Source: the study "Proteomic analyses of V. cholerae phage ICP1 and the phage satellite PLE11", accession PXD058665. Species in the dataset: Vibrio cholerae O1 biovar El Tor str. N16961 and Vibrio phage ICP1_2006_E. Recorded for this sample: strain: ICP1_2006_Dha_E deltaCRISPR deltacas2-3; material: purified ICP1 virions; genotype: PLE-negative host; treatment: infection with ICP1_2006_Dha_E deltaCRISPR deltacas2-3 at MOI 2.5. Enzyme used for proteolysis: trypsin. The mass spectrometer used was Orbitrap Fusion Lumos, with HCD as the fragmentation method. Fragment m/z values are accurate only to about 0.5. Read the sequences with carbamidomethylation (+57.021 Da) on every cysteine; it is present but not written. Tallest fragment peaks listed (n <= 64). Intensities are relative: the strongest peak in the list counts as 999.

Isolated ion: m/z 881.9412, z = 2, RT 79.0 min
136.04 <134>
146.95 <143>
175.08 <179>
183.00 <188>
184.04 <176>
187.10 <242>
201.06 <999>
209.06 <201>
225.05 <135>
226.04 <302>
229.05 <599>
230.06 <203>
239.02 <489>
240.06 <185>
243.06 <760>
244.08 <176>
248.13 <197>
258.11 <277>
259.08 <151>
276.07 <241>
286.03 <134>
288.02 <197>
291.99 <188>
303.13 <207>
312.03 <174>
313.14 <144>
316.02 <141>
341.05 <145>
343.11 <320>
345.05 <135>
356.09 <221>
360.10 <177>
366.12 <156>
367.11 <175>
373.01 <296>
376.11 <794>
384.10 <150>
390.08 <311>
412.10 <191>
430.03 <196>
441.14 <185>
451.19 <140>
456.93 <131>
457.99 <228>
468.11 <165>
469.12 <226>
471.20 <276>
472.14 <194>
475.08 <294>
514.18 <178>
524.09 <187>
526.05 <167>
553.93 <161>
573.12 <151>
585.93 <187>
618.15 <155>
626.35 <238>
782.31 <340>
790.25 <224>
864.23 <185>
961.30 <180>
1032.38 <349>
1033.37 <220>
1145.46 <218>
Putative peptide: DLNQFLAGNGEQ[+0.9840]VTQK (confidence 0.45); else DLNQFLAGN[+0.9840]GEQVTQK (confidence 0.40); else DLNQFLAGNGEQVTQ[+0.9840]K (confidence 0.10)
From protein: Putative baseplate assembly protein (ORF75, F1D197) | Position in protein: 101-116
Fragment annotation (best match): {"146.95": "y1 +K", "376.11": "y3 +TQ", "475.08": "y4 +V", "790.25": "y7 +GEQ[+0.9840]", "961.30": "y9 +GN", "1032.38": "y10 +A", "1145.46": "y11 +L", "229.05": "b2 +DL", "343.11": "b3 +N", "471.20": "b4 +Q", "618.15": "b5 +F", "201.06": "a2", "1033.37": "y10 13C"}